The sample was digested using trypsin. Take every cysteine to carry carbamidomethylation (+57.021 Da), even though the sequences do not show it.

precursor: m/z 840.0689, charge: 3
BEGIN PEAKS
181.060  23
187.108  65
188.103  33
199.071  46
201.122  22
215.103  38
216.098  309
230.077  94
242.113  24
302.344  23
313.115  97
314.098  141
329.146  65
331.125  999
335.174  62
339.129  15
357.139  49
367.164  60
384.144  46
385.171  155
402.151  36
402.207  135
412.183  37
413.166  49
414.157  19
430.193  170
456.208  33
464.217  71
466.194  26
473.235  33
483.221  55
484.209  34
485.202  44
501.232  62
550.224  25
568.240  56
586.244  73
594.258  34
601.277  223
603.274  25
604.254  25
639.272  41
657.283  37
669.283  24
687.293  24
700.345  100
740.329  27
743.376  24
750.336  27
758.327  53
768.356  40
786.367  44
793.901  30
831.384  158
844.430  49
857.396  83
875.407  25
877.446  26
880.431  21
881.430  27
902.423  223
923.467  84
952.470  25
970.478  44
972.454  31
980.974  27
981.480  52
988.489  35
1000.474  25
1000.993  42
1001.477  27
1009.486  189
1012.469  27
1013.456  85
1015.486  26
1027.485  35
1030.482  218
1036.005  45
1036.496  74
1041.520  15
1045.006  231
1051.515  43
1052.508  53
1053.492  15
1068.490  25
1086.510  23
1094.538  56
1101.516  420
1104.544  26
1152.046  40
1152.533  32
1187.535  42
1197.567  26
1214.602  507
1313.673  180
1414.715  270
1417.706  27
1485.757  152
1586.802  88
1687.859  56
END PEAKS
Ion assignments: 335.174 y3 | 464.217 y4 | 601.277 y5 | 700.345 y6 | 831.384 y7 | 902.423 y8 | 1030.482 y9 | 1101.516 y10 | 1214.602 y11 | 1313.673 y12 | 1414.715 y13 | 1485.757 y14 | 743.376 y14++ | 1586.802 y15 | 793.901 y15++ | 1687.859 y16 | 844.430 y16++ | 923.467 y18++ | 980.974 y19++ | 1009.486 y20++ | 1045.006 y21++ | 1094.538 y22++ | 1152.046 y23++ | 216.098 b2 | 331.125 b3 | 430.193 b4 | 501.232 b5 | 1012.469 y9-H2O | 1013.456 y9-NH3 | 1197.567 y11-NH3 | 972.454 y19-NH3++ | 1000.474 y20-H2O++ | 1036.005 y21-H2O++ | 1036.496 y21-NH3++ | 199.071 b2-NH3 | 313.115 b3-H2O | 314.098 b3-NH3 | 412.183 b4-H2O | 413.166 b4-NH3 | 483.221 b5-H2O | 484.209 b5-NH3 | 188.103 a2 | 473.235 a5 | 187.108 int(DV-CO) | 201.122 int(TV) | 215.103 int(DV) | 230.077 int(ND) | 329.146 int(NDV) | 981.480 y19++ iso1
Likeliest peptide: TNDVAGDGTTTATVLAQAMVHEGMK (99%)
Formula: C103H172N30O39S2
Theoretical neutral mass: 2517.1839 Da
Mass error: +0.4 ppm
Share of listed intensity explained: 76%
Observed mass: 2517.185 Da
Residues whose order the peaks leave open: T1-N2, G8-T9, G23-K25